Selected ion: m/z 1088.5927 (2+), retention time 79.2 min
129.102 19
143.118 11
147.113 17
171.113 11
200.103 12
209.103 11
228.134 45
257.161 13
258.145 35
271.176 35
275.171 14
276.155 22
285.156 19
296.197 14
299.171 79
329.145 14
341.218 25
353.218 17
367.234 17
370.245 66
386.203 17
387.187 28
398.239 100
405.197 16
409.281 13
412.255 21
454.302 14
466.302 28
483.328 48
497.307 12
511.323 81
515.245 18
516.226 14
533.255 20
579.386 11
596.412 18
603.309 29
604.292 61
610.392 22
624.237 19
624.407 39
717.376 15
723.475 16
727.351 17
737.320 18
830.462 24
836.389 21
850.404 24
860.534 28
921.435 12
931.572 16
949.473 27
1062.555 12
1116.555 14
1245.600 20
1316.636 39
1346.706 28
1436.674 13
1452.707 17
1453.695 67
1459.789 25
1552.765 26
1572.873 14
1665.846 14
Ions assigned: 147.11: y1 +K | 276.16: y2 +Q[Deamidated] | 405.20: y3 +E | 533.26: y4 +Q | 604.29: y5 +A | 717.38: y6 +I | 830.46: y7 +L | 1116.56: y10 +NGD | 1245.60: y11 +E | 1316.64: y12 +A | 1453.70: y13 +H | 727.35: y13(2+) | 1552.77: y14 +V | 1665.85: y15 +L | 171.11: b2 +GL | 228.13: b3 +G | 299.17: b4 +A | 398.24: b5 +V | 511.32: b6 +I | 624.41: b7 +L | 723.48: b8 +V | 860.53: b9 +H | 931.57: b10 +A | 1346.71: b14 | 1459.79: b15 +L | 1572.87: b16 +I | 129.10: y1-H2O | 258.15: y2-H2O | 387.19: y3-H2O | 515.25: y4-H2O | 516.23: y4-NH3 | 1436.67: y13-NH3 | 143.12: a2 | 271.18: a4 | 370.25: a5 | 483.33: a6 | 596.41: a7 | 200.10: internal AQ | 209.10: internal HA | 329.15: internal AQE | 341.22: internal LGAV
Putative peptide: GLGAVILVHAENGDLIAQEQ[Deamidated]K - 80%; else GLGAVILVHAENGDLIAQ[Deamidated]EQK - 20%
Source protein: Dihydropyrimidinase-related protein 1 (CRMP1, Q14194) | Taxon: Homo sapiens

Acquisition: Source organism: Homo sapiens. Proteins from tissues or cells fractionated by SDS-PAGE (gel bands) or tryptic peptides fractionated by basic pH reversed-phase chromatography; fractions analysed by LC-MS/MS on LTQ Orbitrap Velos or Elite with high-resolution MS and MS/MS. Sample conditions: clinical group: histologically normal; time: fetal; material: brain; extract: basic reversed-phase peptide fractionation; method: basic reversed-phase fractionation, LTQ Orbitrap Elite; fraction: 18. Cleaved with trypsin. How were the ions fragmented? By HCD.